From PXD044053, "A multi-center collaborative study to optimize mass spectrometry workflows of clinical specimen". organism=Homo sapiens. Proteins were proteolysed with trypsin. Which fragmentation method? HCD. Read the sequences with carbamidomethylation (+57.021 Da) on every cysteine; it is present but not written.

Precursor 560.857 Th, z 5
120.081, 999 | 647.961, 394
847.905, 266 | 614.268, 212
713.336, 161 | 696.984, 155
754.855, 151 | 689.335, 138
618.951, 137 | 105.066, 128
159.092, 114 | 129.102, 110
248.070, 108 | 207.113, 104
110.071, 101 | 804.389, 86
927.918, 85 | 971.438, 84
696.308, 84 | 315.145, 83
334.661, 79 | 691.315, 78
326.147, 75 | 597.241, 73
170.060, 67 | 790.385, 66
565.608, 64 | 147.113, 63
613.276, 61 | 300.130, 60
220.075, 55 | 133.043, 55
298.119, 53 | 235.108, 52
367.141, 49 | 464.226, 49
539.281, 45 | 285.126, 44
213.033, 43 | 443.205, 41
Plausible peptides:
#1 W(+15.99)QE(-18.01)GNVFSCSVMHEALHNHYTQK (prob. 20%)
#2 WQE(-18.01)GNVFSCSVM(+15.99)HEALHNHYTQK (prob. 15%)
Localization is not certain.
Precursor neutral mass: 2799.249 Da
Interpreted peaks, assuming the first:
120.081, 999 = Imm-F | 647.961, 394 = y16+++
847.905, 266 = y14++ | 614.268, 212 = unknown
713.336, 161 = unknown | 696.984, 155 = y17+++
754.855, 151 = y12++ | 689.335, 138 = y11++
618.951, 137 = y15+++ | 105.066, 128 = unknown
159.092, 114 = Imm-W | 129.102, 110 = y1-H2O
248.070, 108 = internal SC | 207.113, 104 = internal FS-CO
110.071, 101 = Imm-H | 804.389, 86 = y13++
927.918, 85 = y15++ | 971.438, 84 = y16++
696.308, 84 = unknown | 315.145, 83 = unknown
334.661, 79 = unknown | 691.315, 78 = unknown
326.147, 75 = unknown | 597.241, 73 = unknown
170.060, 67 = unknown | 790.385, 66 = y6
565.608, 64 = y14+++ | 147.113, 63 = y1
613.276, 61 = unknown | 300.130, 60 = unknown
220.075, 55 = internal SC-CO | 133.043, 55 = Imm-C(cam)
298.119, 53 = unknown | 235.108, 52 = internal FS
367.141, 49 = unknown | 464.226, 49 = y7++
539.281, 45 = y4 | 285.126, 44 = unknown
213.033, 43 = unknown | 443.205, 41 = unknown